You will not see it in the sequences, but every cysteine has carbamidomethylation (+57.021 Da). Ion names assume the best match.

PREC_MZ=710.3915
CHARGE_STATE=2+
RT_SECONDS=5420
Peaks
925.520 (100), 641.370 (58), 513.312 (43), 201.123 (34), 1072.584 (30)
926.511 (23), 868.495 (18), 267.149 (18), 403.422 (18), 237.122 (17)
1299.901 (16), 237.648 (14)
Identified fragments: 201.123 [b2], 513.312 [y4], 641.370 [y6], 868.495 [y8], 925.520 [y9], 1072.584 [y10]
Possible peptides: {"SLFFGGK[+42.0106]GAPLQR": "high"}
Modified residues: acetylation on K7
Monoisotopic mass: 1418.7670 Da
Bonds covered: 6 of 12
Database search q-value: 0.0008
Protein: tRNA endonuclease ANKZF1 (ANKZF1, Q9H8Y5)
Organism: Homo sapiens
Neutral mass: 1418.768 Da

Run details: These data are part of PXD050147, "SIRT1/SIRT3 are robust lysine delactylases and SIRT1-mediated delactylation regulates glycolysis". The specimen is from Homo sapiens. Conditions of this sample: strain: HepG2; material: cells; health: hepatoblastoma; genotype: wild type; extract: lysine acetylation peptide enrichment (pan anti-Kac). Proteins were subjected to digestion with trypsin. Spectra from Q Exactive HF, fragmentation method HCD.